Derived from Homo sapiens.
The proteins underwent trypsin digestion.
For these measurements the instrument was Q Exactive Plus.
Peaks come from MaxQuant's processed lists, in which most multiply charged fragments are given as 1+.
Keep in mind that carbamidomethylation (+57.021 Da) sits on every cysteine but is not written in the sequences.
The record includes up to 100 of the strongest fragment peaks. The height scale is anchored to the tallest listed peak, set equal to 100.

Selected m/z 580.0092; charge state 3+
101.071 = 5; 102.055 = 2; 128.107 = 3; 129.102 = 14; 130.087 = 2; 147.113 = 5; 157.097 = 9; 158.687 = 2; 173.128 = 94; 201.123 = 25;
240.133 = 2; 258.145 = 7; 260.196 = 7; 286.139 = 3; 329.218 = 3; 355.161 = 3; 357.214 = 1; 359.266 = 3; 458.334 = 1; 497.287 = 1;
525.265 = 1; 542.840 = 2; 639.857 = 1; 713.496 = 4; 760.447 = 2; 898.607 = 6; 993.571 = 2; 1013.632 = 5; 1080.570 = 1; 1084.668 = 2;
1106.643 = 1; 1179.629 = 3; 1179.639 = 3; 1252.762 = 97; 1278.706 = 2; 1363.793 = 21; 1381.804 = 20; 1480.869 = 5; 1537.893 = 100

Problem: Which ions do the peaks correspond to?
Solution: 147.113 = y(1) +K, 260.196 = y(2) +I, 359.266 = y(3) +V, 458.334 = y(4) +V, 713.496 = y(7) +GVV, 898.607 = y(9) +GK, 1013.632 = y(10) +D, 1084.668 = y(11) +A, 542.840 = y(11)²⁺, 1252.762 = y(13) +PA, 1381.804 = y(14) +E, 1480.869 = y(15) +V, 1537.893 = y(16) +G, 201.123 = b(2) +TV, 258.145 = b(3) +G, 357.214 = b(4) +V, 129.102 = y(1)-H2O, 130.087 = y(1)-NH3, 1363.793 = y(14)-H2O, 760.447 = y(16)-H2O²⁺, 240.133 = b(3)-H2O, 173.128 = a(2), 329.218 = a(4), 157.097 = internal VG, 286.139 = internal GVE, 355.161 = internal PAAD, 102.055 = imm E

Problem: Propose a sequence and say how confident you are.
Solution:
#1 TVGVEPAADGKGVVVVIK	almost certain, 99%

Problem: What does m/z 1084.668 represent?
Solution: m/z 1084.668 is identified as y(11), representing the last 11 residues (ADGKGVVVVIK), charge 1+.